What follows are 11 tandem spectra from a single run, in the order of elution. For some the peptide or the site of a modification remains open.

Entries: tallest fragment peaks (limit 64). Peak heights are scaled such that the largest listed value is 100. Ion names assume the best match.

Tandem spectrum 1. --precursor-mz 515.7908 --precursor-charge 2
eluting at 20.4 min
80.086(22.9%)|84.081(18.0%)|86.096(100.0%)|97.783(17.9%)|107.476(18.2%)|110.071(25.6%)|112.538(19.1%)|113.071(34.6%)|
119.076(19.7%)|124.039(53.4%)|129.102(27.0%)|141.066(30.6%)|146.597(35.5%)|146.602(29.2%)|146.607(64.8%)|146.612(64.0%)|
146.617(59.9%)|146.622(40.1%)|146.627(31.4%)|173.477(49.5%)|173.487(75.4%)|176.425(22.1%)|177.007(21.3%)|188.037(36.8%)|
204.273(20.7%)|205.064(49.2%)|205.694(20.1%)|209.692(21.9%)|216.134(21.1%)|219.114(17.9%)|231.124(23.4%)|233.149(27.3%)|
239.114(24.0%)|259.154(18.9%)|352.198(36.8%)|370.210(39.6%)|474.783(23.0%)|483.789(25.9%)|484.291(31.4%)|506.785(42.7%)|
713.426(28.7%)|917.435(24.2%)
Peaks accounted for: imm. L/I = 86.10, b2 = 205.06, precursor-H2O++ = 506.79, y3 = 370.21, y3-H2O = 352.20, precursor-CH4SO++ 13C = 484.29, b2-CH4SO = 141.07, y6 = 713.43, y2 = 233.15, precursor-CH4SO++ = 483.79, imm. H = 110.07, imm. K-NH3 = 84.08
Likeliest peptide: GM(+15.99)ISKKHTL (confidence 65%); or anything else (confidence 35%)

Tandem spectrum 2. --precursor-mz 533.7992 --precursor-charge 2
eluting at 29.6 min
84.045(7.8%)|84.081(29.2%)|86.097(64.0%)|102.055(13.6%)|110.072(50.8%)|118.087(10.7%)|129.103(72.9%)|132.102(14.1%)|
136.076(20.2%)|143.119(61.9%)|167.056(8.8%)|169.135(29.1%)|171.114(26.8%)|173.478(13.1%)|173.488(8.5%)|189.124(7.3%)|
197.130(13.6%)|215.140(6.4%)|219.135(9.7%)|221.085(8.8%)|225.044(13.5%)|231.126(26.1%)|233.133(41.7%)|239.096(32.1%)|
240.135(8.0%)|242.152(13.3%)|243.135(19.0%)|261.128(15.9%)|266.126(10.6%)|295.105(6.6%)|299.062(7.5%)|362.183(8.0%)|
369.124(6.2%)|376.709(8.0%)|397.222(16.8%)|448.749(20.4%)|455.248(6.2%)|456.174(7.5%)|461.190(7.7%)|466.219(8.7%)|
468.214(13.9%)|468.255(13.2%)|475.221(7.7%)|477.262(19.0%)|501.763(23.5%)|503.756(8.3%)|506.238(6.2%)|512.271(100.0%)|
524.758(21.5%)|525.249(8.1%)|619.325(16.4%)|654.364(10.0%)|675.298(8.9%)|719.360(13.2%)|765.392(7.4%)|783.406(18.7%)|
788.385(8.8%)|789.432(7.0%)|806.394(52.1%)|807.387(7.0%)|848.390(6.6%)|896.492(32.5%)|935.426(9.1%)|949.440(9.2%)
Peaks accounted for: imm. L/I = 86.10, a2 = 143.12, imm. H = 110.07, y7 = 896.49, imm. K-NH3 = 84.08, b2 = 171.11, y7++ = 448.75, y2-NH3 = 243.14, y6 = 783.41, y3 = 397.22, y1 = 132.10, imm. E = 102.06, y2-H2O = 242.15, b8++ = 468.26, y5 = 654.36, imm. E-H2O = 84.05, y6-H2O = 765.39, b7-H2O = 789.43
Likeliest peptide: AVLEEKHQL (confidence 90%)
PTMs: none; Theoretical neutral mass: 1065.5819 Da

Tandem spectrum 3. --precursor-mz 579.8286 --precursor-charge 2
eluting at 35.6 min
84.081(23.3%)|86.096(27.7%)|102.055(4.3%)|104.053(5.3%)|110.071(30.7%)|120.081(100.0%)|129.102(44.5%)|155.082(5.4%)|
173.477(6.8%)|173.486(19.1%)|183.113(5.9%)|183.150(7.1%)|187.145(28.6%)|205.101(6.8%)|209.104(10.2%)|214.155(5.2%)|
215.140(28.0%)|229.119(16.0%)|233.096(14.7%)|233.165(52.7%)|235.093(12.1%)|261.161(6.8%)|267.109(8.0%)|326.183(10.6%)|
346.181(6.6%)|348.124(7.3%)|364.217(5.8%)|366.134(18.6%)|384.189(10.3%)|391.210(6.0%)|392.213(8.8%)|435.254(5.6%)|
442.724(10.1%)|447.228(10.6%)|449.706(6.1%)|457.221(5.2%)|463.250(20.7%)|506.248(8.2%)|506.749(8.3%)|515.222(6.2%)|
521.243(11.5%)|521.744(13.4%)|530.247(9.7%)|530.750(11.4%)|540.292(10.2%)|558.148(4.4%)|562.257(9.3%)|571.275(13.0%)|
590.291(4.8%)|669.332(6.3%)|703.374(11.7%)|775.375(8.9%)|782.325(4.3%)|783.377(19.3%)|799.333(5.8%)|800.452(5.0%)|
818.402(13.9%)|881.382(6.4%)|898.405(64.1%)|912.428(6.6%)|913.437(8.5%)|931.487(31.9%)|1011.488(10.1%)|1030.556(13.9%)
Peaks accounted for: y8 = 931.49, imm. L/I = 86.10, imm. K-NH3 = 84.08, y7 = 818.40, y9 = 1030.56, y6 = 703.37, y5 = 590.29, imm. E = 102.06
Likeliest peptide: KVIDLTRNEA (confidence 90%)
PTMs: none; Theoretical neutral mass: 1157.6404 Da
Further peaks fit a co-eluting peptide: FLDNERHEV (2+, m/z 579.78): b2 = 261.16, y3 = 384.19, y4 = 540.29, y5 = 669.33, b6 = 775.38, y6 = 783.38, y7 = 898.41, b7 = 912.43, y8 = 1011.49

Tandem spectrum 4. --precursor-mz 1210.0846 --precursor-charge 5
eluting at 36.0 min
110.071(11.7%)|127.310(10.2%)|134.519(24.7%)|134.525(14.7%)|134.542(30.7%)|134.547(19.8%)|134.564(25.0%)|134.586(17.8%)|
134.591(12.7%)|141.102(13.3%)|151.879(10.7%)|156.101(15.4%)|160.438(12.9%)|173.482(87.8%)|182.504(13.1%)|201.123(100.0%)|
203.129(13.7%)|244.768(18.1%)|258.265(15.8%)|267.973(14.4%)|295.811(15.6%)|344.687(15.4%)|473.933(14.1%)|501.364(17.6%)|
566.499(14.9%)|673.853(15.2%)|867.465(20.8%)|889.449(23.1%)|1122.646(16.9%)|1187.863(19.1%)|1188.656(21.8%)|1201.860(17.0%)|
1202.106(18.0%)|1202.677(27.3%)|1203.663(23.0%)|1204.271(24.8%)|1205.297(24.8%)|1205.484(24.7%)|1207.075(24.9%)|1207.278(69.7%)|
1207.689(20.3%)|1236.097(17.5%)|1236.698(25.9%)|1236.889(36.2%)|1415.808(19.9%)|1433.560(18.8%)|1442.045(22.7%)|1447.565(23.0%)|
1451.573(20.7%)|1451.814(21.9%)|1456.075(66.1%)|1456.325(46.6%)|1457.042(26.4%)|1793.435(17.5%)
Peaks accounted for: -
Likeliest peptide: not identified

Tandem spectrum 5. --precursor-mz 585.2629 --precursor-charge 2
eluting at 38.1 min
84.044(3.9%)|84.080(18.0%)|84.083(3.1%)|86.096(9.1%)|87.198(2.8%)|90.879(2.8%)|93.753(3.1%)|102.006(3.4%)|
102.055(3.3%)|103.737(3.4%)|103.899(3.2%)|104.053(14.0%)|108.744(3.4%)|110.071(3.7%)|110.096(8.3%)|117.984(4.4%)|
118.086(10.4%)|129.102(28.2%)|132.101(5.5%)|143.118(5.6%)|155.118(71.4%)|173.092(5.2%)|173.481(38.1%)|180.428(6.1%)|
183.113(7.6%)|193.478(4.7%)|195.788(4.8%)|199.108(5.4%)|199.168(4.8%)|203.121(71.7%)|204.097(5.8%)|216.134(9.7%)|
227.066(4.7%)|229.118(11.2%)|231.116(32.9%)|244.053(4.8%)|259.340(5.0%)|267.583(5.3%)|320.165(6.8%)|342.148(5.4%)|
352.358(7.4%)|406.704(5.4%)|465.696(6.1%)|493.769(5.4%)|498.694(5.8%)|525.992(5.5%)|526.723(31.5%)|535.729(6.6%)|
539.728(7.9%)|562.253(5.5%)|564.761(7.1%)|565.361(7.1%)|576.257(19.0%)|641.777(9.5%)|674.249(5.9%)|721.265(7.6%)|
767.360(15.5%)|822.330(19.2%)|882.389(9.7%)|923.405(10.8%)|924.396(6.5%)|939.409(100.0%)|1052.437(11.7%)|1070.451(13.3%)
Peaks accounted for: y9 = 939.41, a2 = 203.12, b2 = 231.12, b10++ = 526.72, precursor-H2O++ = 576.26, imm. K-NH3 = 84.08, y7 = 767.36, imm. M = 104.05, y10 = 1070.45, b10 = 1052.44, y2-H2O = 229.12, b9 = 923.41, y1 = 118.09, y8 = 882.39, SK internal = 216.13, y10++ = 535.73, imm. E-H2O = 84.04, imm. E = 102.06
Likeliest peptide: VMGDSKSSMEV (confidence 98%)
PTMs: none; Theoretical neutral mass: 1168.5104 Da

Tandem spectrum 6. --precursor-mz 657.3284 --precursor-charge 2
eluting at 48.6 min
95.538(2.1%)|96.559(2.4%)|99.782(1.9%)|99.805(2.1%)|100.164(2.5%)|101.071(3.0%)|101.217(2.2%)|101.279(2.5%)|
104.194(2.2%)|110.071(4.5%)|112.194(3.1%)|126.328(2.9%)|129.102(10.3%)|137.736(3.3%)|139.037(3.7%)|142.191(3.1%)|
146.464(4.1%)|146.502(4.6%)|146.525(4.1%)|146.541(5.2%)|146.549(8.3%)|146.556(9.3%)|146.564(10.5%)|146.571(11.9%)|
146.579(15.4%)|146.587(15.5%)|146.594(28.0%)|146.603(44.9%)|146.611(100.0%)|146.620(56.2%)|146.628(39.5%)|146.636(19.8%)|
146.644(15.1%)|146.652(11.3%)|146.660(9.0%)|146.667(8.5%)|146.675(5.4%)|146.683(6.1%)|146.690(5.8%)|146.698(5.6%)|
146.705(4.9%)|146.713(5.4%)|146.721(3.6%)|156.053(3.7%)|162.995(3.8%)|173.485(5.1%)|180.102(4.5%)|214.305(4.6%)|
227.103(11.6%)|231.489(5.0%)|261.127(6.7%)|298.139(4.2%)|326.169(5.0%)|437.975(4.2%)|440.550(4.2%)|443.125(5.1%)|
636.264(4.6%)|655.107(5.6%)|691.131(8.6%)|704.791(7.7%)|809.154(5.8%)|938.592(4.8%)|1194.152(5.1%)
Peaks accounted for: -
Likeliest peptide: no peptide assigned

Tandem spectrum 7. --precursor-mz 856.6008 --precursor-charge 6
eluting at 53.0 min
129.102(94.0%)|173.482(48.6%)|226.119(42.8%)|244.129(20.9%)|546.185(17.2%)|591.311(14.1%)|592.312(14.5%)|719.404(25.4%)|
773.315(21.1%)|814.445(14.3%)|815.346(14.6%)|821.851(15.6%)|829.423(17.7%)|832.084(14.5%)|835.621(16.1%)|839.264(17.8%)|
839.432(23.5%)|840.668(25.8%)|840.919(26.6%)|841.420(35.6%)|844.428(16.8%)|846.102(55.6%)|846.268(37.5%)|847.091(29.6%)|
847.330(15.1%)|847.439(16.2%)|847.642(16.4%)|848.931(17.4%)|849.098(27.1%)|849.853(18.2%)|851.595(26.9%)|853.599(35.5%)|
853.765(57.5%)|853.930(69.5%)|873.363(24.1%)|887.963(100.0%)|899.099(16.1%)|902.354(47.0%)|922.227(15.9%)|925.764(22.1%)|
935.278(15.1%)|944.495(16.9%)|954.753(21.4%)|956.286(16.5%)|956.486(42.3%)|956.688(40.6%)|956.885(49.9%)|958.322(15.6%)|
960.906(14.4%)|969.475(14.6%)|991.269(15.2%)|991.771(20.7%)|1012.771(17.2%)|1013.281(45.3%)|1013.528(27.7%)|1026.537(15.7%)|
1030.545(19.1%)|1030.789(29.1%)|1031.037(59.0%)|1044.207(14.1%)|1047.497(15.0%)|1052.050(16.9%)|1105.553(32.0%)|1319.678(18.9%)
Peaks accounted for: -
Likeliest peptide: none found

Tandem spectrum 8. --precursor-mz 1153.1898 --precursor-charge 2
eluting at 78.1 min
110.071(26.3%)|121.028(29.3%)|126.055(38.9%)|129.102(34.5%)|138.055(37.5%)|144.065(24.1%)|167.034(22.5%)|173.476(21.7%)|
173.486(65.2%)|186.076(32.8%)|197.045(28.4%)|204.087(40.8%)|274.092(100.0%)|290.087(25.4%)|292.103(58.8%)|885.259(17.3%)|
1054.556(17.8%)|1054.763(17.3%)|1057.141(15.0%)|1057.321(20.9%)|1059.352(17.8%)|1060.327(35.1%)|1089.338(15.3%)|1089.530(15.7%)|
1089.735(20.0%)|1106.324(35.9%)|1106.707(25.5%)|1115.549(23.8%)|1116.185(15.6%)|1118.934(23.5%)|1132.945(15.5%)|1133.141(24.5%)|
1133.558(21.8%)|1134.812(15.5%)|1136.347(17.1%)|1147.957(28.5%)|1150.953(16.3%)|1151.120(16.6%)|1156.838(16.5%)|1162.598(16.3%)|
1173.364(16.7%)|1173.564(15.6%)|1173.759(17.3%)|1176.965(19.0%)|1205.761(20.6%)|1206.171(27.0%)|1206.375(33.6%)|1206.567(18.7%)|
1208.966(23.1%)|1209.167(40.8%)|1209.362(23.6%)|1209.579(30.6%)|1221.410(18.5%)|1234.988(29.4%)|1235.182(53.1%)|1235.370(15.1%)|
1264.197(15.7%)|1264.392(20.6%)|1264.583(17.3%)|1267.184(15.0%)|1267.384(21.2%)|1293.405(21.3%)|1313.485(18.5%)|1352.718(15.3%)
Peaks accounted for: -
Likeliest peptide: no confident match

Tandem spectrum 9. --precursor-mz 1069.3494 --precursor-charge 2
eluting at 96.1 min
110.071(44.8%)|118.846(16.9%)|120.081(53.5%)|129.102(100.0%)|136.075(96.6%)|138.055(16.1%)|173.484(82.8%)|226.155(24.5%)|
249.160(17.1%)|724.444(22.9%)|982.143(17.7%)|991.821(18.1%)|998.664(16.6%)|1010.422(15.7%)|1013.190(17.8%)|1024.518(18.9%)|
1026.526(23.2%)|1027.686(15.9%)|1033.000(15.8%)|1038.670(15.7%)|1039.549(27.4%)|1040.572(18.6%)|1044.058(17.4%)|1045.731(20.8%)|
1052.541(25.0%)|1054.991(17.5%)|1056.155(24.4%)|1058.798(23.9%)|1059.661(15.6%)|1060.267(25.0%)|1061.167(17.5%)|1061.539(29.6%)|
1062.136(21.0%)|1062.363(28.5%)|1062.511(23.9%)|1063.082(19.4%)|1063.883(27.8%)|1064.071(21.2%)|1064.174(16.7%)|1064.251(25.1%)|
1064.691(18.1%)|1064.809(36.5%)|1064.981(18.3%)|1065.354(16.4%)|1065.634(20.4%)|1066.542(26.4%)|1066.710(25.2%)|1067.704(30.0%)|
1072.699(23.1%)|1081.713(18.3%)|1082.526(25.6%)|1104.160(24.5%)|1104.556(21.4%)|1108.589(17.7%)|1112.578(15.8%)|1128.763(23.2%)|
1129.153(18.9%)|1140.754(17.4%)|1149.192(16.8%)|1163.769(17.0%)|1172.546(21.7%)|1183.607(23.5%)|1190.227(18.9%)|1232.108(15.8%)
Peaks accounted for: -
Likeliest peptide: no peptide assigned

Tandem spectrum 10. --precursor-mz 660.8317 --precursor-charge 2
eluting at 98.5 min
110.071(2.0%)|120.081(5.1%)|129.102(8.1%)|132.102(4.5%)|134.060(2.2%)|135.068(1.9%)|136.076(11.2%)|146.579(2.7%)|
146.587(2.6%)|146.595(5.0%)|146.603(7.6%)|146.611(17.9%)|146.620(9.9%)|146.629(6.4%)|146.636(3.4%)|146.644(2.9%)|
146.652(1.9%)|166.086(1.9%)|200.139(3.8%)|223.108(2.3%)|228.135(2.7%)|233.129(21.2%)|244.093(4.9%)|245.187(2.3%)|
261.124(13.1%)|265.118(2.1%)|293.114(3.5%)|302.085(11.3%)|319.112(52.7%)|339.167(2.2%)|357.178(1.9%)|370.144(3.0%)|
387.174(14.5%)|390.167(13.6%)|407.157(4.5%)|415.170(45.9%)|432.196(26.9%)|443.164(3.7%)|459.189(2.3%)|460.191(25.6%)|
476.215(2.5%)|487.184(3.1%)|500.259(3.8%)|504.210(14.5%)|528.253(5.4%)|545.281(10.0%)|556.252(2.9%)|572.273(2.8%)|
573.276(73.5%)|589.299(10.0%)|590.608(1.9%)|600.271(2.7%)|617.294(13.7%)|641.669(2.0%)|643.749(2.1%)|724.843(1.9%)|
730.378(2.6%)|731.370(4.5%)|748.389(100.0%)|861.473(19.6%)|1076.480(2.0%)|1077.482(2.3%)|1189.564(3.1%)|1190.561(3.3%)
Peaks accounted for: -
Likeliest peptide: no peptide assigned

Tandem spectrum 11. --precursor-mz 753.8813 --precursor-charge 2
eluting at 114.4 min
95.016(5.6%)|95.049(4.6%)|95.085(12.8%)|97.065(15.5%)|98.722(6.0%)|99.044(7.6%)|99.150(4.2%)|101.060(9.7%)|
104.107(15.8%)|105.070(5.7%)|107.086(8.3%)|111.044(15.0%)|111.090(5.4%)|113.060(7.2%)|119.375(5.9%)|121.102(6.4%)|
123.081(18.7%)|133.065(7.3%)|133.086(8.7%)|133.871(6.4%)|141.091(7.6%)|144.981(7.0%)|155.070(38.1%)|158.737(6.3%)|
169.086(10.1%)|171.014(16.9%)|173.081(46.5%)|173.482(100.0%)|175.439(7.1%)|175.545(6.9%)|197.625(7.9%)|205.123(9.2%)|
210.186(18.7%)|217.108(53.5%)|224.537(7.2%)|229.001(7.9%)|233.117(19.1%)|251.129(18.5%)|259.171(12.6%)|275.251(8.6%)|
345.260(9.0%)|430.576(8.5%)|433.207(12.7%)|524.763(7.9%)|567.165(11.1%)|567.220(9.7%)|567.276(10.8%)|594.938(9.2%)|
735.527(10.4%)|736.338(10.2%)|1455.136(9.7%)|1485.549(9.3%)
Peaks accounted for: -
Likeliest peptide: no reliable match

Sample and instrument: Organism: Homo sapiens. Sample conditions: run type: fraction series; strain: SK-N-MC expressing HLA-A*02:01; material: cells; health: Ewing sarcoma; treatment: interferon gamma; dose: 100 IU/mL; time: 24 h; extract: HLA class I peptides (bb7.2 immunoprecipitation); fraction: 3. Enzyme field: none; sample not digested. The spectra come from Orbitrap Fusion, and fragmentation was by HCD.